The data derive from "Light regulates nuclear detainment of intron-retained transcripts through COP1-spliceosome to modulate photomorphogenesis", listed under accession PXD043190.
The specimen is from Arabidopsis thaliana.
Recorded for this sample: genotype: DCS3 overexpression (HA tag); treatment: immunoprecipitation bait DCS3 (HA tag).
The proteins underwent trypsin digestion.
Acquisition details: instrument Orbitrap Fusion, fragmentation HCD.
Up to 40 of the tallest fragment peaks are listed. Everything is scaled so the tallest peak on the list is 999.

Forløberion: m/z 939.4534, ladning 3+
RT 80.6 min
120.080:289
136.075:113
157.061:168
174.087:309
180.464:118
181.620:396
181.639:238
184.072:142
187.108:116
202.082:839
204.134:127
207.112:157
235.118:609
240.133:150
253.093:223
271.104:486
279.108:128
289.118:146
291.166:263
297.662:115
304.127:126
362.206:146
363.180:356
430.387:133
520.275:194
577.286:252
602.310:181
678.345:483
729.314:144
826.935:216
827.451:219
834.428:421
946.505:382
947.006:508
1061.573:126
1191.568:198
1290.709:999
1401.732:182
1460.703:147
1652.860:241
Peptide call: NSSFSATDDPAAPHQPFVIGVTGGTASGK [high]
Mods: none | Monoisotopic mass: 2815.3413 Da | Precursor mass error: -1.0 ppm | Cleavages seen: 12 of 28 | Species: Arabidopsis thaliana | Precursor neutral mass: 2815.338 Da | Residues whose order the peaks leave open: N1-S2, F4-D9, P10-A12, P13-Q15, P16-I19, G20-V21, G24-T25, G28-K29
Fragment assignments:
imm(F) 120.080
a2 174.087
b2-H2O 184.072
y2-NH3 187.108
b2 202.082
y2 204.134
int PH 235.118
int PAA 240.133
b3-H2O 271.104
b3 289.118
y3 291.166
y4 362.206
int PHQ 363.180
y6 520.275
y7 577.286
y8 678.345
y17²⁺ 826.935
y10 834.428
y20²⁺ 946.505
y20²⁺ isotope 947.006
y14 1290.709
y15-NH3 1401.732
y17 1652.860